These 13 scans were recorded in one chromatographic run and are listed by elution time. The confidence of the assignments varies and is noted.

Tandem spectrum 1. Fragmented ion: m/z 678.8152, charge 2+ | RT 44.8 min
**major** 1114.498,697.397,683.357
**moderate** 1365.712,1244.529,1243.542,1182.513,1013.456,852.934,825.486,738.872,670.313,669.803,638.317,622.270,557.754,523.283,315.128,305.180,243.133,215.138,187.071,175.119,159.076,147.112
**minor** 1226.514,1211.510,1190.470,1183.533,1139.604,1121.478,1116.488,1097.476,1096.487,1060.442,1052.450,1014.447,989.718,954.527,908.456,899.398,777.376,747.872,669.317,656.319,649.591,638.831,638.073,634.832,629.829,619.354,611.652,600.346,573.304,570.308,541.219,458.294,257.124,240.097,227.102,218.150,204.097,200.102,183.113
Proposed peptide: IETNENSLESAK + a sodium ion in place of a proton (+21.982 Da) (site open)
Match probability: 0.90
From protein: Cytoskeleton-associated protein 4 (Ckap4, D3ZH41)
Peaks accounted for: 147.112 -> y(1), 215.138 -> a(2), 218.150 -> y(2), 243.133 -> b(2), 305.180 -> y(3), 557.754 -> y(10)^2+, 622.270 -> y(11)^2+, 638.317 -> y(6)-H2O, 656.319 -> y(6), 669.803 -> precursor-H2O^2+, 899.398 -> y(8), 1013.456 -> y(9), 1052.450 -> b(9), 1096.487 -> y(10)-H2O, 1097.476 -> y(10)-NH3, 1114.498 -> y(10), 1121.478 -> b(10)-H2O, 1226.514 -> y(11)-NH3, 1243.542 -> y(11)

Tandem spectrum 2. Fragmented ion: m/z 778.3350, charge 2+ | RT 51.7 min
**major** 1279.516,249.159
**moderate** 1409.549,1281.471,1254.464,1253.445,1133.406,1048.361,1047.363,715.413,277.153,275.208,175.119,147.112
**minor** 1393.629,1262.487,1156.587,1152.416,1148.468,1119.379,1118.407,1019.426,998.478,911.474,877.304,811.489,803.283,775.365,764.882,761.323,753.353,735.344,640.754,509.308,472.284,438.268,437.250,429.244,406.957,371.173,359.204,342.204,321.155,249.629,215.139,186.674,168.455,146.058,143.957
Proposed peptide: YLMEEDEDAYKK with a sodium ion in place of a proton (+21.982 Da) (unlocalised)
Match probability: 0.90
Peaks accounted for: 147.112 -> y(1), 249.159 -> a(2), 275.208 -> y(2), 277.153 -> b(2), 438.268 -> y(3), 509.308 -> y(4), 775.365 -> y(6), 1019.426 -> y(8), 1047.363 -> b(8), 1118.407 -> b(9), 1148.468 -> y(9), 1262.487 -> y(10)-NH3, 1279.516 -> y(10), 1281.471 -> b(10), 1409.549 -> b(11)

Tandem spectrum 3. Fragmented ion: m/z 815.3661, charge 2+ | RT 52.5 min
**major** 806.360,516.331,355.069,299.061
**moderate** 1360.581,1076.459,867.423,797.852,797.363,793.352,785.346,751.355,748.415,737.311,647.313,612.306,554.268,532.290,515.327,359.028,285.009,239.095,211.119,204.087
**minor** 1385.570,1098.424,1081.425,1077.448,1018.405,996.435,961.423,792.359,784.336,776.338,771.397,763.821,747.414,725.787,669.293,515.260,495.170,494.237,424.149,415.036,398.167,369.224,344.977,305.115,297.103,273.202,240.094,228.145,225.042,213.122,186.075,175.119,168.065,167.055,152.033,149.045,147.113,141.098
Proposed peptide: ARPATDSFDDYPPR and a sodium ion in place of a proton (+21.982 Da), position not fixed by the fragments
Match probability: 0.90
From protein: Eukaryotic translation initiation factor 4B (Eif4b, Q5RKG9)
Peaks accounted for: 175.119 -> y(1), 211.119 -> b(2)-NH3, 228.145 -> b(2), 369.224 -> y(3), 515.260 -> y(4)-NH3, 532.290 -> y(4), 612.306 -> b(6), 669.293 -> y(5), 784.336 -> y(6), 806.360 -> precursor-H2O^2+, 961.423 -> b(9), 1018.405 -> y(8), 1081.425 -> b(10)-NH3, 1385.570 -> y(12)-NH3

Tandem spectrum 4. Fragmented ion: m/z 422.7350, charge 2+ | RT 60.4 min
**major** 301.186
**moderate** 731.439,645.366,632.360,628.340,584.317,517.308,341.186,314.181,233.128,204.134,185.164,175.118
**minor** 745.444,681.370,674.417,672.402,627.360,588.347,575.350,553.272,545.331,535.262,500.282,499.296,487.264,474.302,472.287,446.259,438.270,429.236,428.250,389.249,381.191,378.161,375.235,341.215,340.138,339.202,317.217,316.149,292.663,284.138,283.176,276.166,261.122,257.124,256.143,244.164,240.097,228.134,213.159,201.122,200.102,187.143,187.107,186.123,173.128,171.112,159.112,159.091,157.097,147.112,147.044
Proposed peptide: (+43.01)-GVQQLTR
Match probability: 0.85
Also possible: other [0.15]
Molecular formula: C34H61N13O12
Precursor mass error: -1.0 ppm
Peaks accounted for: 175.118 -> y(1), 200.102 -> b(2), 276.166 -> y(2), 314.181 -> y(5)-H2O^2+, 389.249 -> y(3), 499.296 -> y(4)-H2O, 500.282 -> y(4)-NH3, 517.308 -> y(4), 627.360 -> y(5)-H2O, 628.340 -> y(5)-NH3, 645.366 -> y(5)

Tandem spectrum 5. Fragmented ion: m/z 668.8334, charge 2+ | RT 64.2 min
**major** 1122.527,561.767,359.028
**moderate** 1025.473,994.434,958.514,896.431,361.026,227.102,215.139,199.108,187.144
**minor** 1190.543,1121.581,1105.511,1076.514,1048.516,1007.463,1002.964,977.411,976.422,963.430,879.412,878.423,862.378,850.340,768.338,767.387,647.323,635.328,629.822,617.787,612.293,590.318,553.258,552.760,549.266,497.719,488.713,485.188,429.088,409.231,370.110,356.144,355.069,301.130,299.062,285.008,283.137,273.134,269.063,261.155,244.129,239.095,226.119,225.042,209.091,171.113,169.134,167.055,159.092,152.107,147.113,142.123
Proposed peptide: LTPEEEEILNK with a sodium ion in place of a proton (+21.982 Da) (unlocalised)
Match probability: 0.90
Peaks accounted for: 147.113 -> y(1), 171.113 -> TP-CO internal, 187.144 -> a(2), 199.108 -> TP internal, 209.091 -> PE-H2O internal, 215.139 -> b(2), 227.102 -> PE internal, 244.129 -> y(2)-NH3, 261.155 -> y(2), 356.144 -> PEE internal, 485.188 -> PEEE internal, 552.760 -> y(9)-H2O^2+, 553.258 -> y(9)-NH3^2+, 561.767 -> y(9)^2+, 612.293 -> y(10)^2+, 767.387 -> y(6), 850.340 -> b(7), 878.423 -> y(7)-H2O, 879.412 -> y(7)-NH3, 896.431 -> y(7), 963.430 -> b(8), 1007.463 -> y(8)-H2O, 1025.473 -> y(8), 1048.516 -> a(9), 1076.514 -> b(9), 1105.511 -> y(9)-NH3, 1122.527 -> y(9), 1190.543 -> b(10)

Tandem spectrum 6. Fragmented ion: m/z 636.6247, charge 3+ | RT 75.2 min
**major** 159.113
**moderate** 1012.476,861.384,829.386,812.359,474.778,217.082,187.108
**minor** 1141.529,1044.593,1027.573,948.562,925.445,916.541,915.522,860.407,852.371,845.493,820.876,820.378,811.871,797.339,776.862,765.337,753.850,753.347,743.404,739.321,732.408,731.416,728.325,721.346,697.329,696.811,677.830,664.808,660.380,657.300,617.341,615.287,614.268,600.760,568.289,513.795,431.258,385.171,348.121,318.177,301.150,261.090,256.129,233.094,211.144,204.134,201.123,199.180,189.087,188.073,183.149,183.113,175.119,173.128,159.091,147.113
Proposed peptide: SVSELPIM(+15.99)HQDWLNGK and a calcium ion in place of two protons (+37.947 Da), position not fixed by the fragments
Match probability: 0.40
Also possible: other [0.60]
Peaks accounted for: 147.113 -> y(1), 159.091 -> imm(W), 159.113 -> a(2), 187.108 -> b(2), 204.134 -> y(2), 256.129 -> b(3)-H2O, 301.150 -> y(3)-NH3, 318.177 -> y(3), 431.258 -> y(4), 617.341 -> y(5), 677.830 -> y(11)^2+, 829.386 -> y(14)-CH4SO^2+, 861.384 -> y(14)^2+

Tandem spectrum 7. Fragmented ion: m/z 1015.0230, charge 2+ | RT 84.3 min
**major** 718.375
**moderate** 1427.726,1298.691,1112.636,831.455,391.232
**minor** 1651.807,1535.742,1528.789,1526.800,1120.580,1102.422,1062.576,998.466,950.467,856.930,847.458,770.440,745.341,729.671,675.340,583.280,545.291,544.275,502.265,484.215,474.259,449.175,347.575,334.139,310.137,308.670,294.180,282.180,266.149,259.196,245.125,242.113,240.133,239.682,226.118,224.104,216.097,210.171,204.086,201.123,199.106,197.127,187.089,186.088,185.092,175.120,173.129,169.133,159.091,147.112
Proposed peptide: ANNTTVEGEPAIIPTEPFK as its M+1 isotope
Match probability: 0.99
Molecular formula: C90H142N22O31
From protein: Chromodomain-helicase-DNA-binding protein 6 (Chd6, D3ZA12)
Peaks accounted for: 147.112 -> y(1), 173.129 -> TV-CO internal, 186.088 -> b(2), 199.106 -> PT internal, 201.123 -> TV internal, 216.097 -> NT internal, 245.125 -> PF internal, 282.180 -> PAI internal, 294.180 -> y(2), 391.232 -> y(3), 484.215 -> b(5)-H2O, 502.265 -> y(4)-H2O, 583.280 -> b(6)-H2O, 718.375 -> y(6), 831.455 -> y(7), 1112.636 -> y(10), 1298.691 -> y(12), 1427.726 -> y(13), 1526.800 -> y(14)

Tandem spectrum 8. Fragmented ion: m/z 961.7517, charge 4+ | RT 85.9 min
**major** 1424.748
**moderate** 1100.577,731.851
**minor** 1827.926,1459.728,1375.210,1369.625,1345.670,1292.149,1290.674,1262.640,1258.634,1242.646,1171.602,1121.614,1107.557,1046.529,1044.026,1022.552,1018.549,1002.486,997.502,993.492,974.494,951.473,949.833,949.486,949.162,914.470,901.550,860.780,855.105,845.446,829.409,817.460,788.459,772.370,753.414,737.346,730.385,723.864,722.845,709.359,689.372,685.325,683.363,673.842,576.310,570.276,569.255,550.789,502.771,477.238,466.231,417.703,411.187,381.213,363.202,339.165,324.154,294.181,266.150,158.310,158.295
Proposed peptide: LFPPESSAPAPPAPPVSITSAPTAVNSSAPADKPLSNMK as its M+2 isotope
Match probability: 0.90
Molecular formula: C171H273N43O55S
From protein: Poly [ADP-ribose] polymerase 1 (Parp1, P27008)
Peaks accounted for: 266.150 -> PAP internal, 294.181 -> PPV internal, 324.154 -> PPE internal, 363.202 -> PAPP internal, 381.213 -> PPVS internal, 411.187 -> PPES internal, 550.789 -> y(10)^2+, 569.255 -> PPESSA internal, 689.372 -> y(6), 817.460 -> y(7), 829.409 -> b(8), 860.780 -> y(26)^3+, 914.470 -> y(18)^2+, 949.162 -> y(29)^3+, 993.492 -> y(20)^2+, 997.502 -> b(10), 1044.026 -> y(21)^2+, 1100.577 -> y(10), 1171.602 -> y(11), 1258.634 -> y(12), 1262.640 -> b(13), 1290.674 -> y(26)^2+, 1345.670 -> y(13), 1459.728 -> y(14), 1827.926 -> y(18)

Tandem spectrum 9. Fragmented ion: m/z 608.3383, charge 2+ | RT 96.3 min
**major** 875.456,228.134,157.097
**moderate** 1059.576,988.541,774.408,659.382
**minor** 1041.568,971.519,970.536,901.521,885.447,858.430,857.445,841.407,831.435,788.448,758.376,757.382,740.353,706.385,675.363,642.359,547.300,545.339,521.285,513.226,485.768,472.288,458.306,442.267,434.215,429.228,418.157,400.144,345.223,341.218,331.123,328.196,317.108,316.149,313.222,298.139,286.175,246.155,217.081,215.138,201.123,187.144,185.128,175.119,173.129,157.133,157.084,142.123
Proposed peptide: (+43.01)-IALTDNSLVAR
Match probability: 0.85
Also possible: other [0.15]
Molecular formula: C51H90N16O18
Precursor mass error: +0.1 ppm
Peaks accounted for: 157.097 -> b(1), 157.133 -> AL-CO internal, 173.129 -> SL-CO internal, 175.119 -> y(1), 185.128 -> AL internal, 187.144 -> LT-CO internal, 201.123 -> SL internal, 215.138 -> LT internal, 217.081 -> TD internal, 228.134 -> b(2), 246.155 -> y(2), 286.175 -> ALT internal, 313.222 -> a(3), 317.108 -> DNS internal, 328.196 -> y(3)-NH3, 331.123 -> TDN internal, 341.218 -> b(3), 345.223 -> y(3), 418.157 -> TDNS internal, 429.228 -> y(8)-H2O^2+, 442.267 -> b(4), 458.306 -> y(4), 485.768 -> y(9)-H2O^2+, 521.285 -> y(10)-H2O^2+, 545.339 -> y(5), 642.359 -> y(6)-NH3, 659.382 -> y(6), 740.353 -> b(7)-H2O, 757.382 -> y(7)-NH3, 774.408 -> y(7), 857.445 -> y(8)-H2O, 858.430 -> y(8)-NH3, 875.456 -> y(8), 971.519 -> y(9)-NH3, 988.541 -> y(9), 1059.576 -> y(10)

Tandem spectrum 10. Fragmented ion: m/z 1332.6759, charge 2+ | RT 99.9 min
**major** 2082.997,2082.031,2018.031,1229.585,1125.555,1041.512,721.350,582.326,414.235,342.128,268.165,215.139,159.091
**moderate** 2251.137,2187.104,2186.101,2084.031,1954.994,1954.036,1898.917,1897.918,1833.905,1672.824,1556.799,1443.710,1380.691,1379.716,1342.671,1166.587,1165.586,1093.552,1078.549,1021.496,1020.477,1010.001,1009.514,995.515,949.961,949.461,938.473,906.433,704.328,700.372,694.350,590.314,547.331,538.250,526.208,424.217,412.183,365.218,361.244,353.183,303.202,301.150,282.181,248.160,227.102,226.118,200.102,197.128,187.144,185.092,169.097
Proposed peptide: LTAQPAPSPEDLALSM(+15.99)GT(+79.97)IKWLTK
Match probability: 0.40
Also possible: LTAQPAPSPEDLALS(+79.97)M(+15.99)GTIKWLTK [0.30]; other [0.30]
Peaks accounted for (first sequence): 159.091 -> imm(W), 187.144 -> a(2), 197.128 -> b(2)-H2O, 215.139 -> b(2), 248.160 -> y(2), 268.165 -> b(3)-H2O, 301.150 -> TAQ internal, 342.128 -> PED internal, 353.183 -> PAPS internal, 361.244 -> y(3), 414.235 -> b(4), 547.331 -> y(4), 582.326 -> b(6), 949.961 -> y(16)^2+, 1009.514 -> y(8)-NH3, 1672.824 -> y(14), 1898.917 -> y(16), 2082.997 -> y(18), 2187.104 -> y(20)-CH4SO, 2251.137 -> y(20)

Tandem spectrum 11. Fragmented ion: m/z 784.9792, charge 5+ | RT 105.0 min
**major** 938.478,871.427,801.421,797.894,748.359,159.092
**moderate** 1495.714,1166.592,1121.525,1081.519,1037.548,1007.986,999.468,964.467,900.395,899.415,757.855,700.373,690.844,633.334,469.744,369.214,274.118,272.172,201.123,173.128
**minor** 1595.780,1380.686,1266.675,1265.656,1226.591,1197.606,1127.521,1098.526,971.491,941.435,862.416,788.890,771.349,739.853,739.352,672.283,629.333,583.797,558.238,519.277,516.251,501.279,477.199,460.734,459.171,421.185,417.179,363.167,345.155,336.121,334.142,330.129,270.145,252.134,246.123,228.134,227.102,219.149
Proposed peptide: VTC(+31.99)VVVDISKDDPEVQFSWFVDDVEVHTAQTQPR
Match probability: 0.85
Also possible: other [0.15]
Molecular formula: C172H262N44O59S
Precursor mass error: +0.6 ppm
Peaks accounted for: 159.092 -> imm(W), 173.128 -> a(2), 201.123 -> b(2), 227.102 -> PE internal, 228.134 -> VQ internal, 246.123 -> SW-CO internal, 272.172 -> y(2), 274.118 -> SW internal, 330.129 -> VDD internal, 334.142 -> C(+31.99)VV internal, 336.121 -> b(3), 345.155 -> QFS-H2O internal, 363.167 -> QFS internal, 417.179 -> b(4)-H2O, 421.185 -> FSW internal, 459.171 -> DDVE internal, 460.734 -> y(8)-H2O^2+, 469.744 -> y(8)^2+, 477.199 -> FVDD internal, 501.279 -> y(4), 516.251 -> b(5)-H2O, 519.277 -> y(9)^2+, 583.797 -> y(10)^2+, 629.333 -> y(5), 690.844 -> y(12)^2+, 700.373 -> y(6), 739.352 -> y(13)-H2O^2+, 739.853 -> y(13)-NH3^2+, 748.359 -> b(7), 757.855 -> b(14)-H2O^2+, 788.890 -> y(14)-H2O^2+, 797.894 -> y(14)^2+, 801.421 -> y(7), 862.416 -> y(15)-H2O^2+, 871.427 -> y(15)^2+, 938.478 -> y(8), 964.467 -> y(16)^2+, 999.468 -> y(17)-NH3^2+, 1007.986 -> y(17)^2+, 1037.548 -> y(9), 1081.519 -> y(18)^2+, 1166.592 -> y(10), 1265.656 -> y(11), 1380.686 -> y(12), 1495.714 -> y(13)

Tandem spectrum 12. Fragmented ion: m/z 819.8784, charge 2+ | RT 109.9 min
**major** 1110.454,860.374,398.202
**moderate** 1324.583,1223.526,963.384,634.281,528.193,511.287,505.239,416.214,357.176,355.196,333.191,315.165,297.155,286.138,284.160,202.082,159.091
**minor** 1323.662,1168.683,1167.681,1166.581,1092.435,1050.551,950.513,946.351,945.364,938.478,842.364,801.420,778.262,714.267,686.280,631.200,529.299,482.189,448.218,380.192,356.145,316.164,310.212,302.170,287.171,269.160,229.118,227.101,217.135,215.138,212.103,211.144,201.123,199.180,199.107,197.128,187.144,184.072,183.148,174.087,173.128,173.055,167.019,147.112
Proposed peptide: (+43.01)-ASLTLFCPEEGDWK
Match probability: 0.90
Molecular formula: C73H107N17O24S
Precursor mass error: +1.6 ppm
From protein: Microtubule-associated protein 1B (Map1b, P15205)
Peaks accounted for: 147.112 -> y(1), 159.091 -> imm(W), 173.055 -> GD internal, 173.128 -> SL-CO internal, 174.087 -> a(2), 184.072 -> b(2)-H2O, 187.144 -> LT-CO internal, 197.128 -> LT-H2O internal, 199.107 -> PE-CO internal, 201.123 -> SL internal, 202.082 -> b(2), 215.138 -> LT internal, 227.101 -> PE internal, 284.160 -> SLT-H2O internal, 287.171 -> a(3), 297.155 -> b(3)-H2O, 302.170 -> SLT internal, 315.165 -> b(3), 316.164 -> y(2)-NH3, 333.191 -> y(2), 356.145 -> PEE internal, 398.202 -> b(4)-H2O, 416.214 -> b(4), 448.218 -> y(3), 505.239 -> y(4), 511.287 -> b(5)-H2O, 528.193 -> PEEGD internal, 529.299 -> b(5), 634.281 -> y(5), 714.267 -> PEEGDW internal, 842.364 -> y(7)-H2O, 860.374 -> y(7), 946.351 -> y(8)-NH3, 963.384 -> y(8), 1092.435 -> y(9)-H2O, 1110.454 -> y(9), 1223.526 -> y(10), 1324.583 -> y(11)

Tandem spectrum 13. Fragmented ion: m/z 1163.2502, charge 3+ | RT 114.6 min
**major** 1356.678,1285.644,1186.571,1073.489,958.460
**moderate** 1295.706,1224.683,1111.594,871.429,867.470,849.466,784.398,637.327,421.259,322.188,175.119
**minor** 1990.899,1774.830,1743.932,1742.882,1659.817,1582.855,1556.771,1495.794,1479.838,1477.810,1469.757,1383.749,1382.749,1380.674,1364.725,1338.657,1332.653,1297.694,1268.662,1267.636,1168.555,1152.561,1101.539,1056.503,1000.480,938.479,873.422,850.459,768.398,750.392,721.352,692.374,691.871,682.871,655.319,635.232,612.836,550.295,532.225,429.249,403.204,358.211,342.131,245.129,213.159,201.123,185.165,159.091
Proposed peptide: LVFSPHSVPFLASLSEDCSLAVLDSSFSEVFR as its M+2 isotope
Match probability: 0.99
Molecular formula: C159H241N37O49S
From protein: Methylosome protein WDR77 (Wdr77, Q4QR85)
Peaks accounted for: 175.119 -> y(1), 185.165 -> a(2), 201.123 -> SL internal, 213.159 -> b(2), 245.129 -> PF internal, 322.188 -> y(2), 358.211 -> PFL internal, 421.259 -> y(3), 429.249 -> b(4)-H2O, 550.295 -> y(4), 612.836 -> b(11)^2+, 637.327 -> y(5), 682.871 -> b(13)-H2O^2+, 691.871 -> b(13)^2+, 692.374 -> b(13)^2+ M+1, 750.392 -> b(7)-H2O, 768.398 -> b(7), 784.398 -> y(6), 849.466 -> b(8)-H2O, 867.470 -> b(8), 871.429 -> y(7), 958.460 -> y(8), 1073.489 -> y(9), 1111.594 -> b(10), 1168.555 -> y(10)-H2O, 1186.571 -> y(10), 1224.683 -> b(11), 1267.636 -> y(11)-H2O, 1285.644 -> y(11), 1295.706 -> b(12), 1338.657 -> y(12)-H2O, 1356.678 -> y(12), 1364.725 -> b(13)-H2O, 1382.749 -> b(13), 1383.749 -> b(13) M+1, 1469.757 -> y(13), 1477.810 -> b(14)-H2O, 1556.771 -> y(14), 1582.855 -> b(15), 1659.817 -> y(15), 1774.830 -> y(16), 1990.899 -> y(18)

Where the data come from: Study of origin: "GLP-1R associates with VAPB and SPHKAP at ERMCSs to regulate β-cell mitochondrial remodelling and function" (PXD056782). Species: Rattus norvegicus. Enzyme used for proteolysis: trypsin. Run on Q Exactive, fragmented with HCD.